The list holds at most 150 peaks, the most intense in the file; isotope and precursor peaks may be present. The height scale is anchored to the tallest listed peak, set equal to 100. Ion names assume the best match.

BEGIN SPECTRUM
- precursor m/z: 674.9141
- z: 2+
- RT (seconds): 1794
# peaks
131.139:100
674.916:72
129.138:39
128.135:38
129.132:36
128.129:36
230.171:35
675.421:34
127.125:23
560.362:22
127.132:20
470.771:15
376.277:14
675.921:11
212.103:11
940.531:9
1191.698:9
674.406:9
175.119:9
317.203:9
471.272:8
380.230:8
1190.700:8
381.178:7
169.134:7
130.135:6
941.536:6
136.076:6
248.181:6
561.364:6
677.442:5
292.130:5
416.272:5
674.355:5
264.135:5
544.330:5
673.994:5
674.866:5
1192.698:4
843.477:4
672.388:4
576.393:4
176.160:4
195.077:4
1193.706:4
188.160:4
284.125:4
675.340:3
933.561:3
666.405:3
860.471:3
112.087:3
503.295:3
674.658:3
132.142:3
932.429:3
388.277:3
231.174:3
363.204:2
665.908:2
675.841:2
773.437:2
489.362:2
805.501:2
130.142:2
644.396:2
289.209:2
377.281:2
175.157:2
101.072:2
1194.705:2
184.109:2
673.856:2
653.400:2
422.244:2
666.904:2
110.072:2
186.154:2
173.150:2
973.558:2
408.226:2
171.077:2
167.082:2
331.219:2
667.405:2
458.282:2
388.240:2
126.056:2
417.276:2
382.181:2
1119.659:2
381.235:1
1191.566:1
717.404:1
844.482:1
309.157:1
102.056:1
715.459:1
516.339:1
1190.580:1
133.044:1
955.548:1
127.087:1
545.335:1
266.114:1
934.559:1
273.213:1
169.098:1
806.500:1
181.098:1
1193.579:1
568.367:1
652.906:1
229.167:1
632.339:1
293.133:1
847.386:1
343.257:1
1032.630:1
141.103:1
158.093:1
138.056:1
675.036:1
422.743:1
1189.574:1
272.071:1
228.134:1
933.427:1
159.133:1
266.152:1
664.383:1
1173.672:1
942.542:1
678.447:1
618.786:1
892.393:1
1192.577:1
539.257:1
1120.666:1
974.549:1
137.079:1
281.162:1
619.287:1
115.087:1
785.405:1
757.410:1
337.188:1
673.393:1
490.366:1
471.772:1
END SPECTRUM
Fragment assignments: y1 376.28, y2 489.36, y3 576.39, y4 677.44, y5 805.50, y6 933.56, y7 1032.63, b1 317.20, b2 416.27, b3 544.33, b4 672.39, b5 773.44, b6 860.47, b7 973.56, y6-H2O 2+ 458.28, b7-H2O 955.55, a1 289.21, a2 388.28, a3 516.34, a4 644.40, precursor-H2O 2+ 665.91, precursor-NH3 2+ 666.41, precursor 2+ 674.92, imm(Q) 101.07, intact tag 230.17, tag reporter 127.13, tag reporter 127.13, tag reporter 128.13, tag reporter 128.14, tag reporter 129.13, tag reporter 129.14, tag reporter 130.14, tag reporter 130.14, tag reporter 131.14, tag reporter isotope 132.14, intact tag isotope 231.17, y1 isotope 377.28, b2 isotope 417.28, y2 isotope 490.37, b3 isotope 545.34, precursor-NH3 2+ isotope 666.90, precursor-NH3 2+ 2nd isotope 667.41, b4 isotope 673.39, precursor 2+ isotope 675.42, precursor 2+ 2nd isotope 675.92, y4 isotope 678.45, y5 isotope 806.50, y6 isotope 934.56
Possible identities:
1) (+229.16)-SVQQTSIK(+229.16) - 99%
Mods: a TMT 6/10/11-plex tag on the N-terminus and a TMT 6/10/11-plex tag on K8
Calculated mass: 1347.8128 Da
Explained intensity: 65%
Bonds covered: 7 of 7
Source protein: Plectin b (plecb, A0A669E617)
Specificity: one end was not made by the enzyme
Residues whose order the peaks leave open: none

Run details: Taxon: Oreochromis niloticus niloticus. Sample conditions: fraction: 5. Proteolysis was carried out with trypsin. Spectra were recorded on Q Exactive using HCD fragmentation.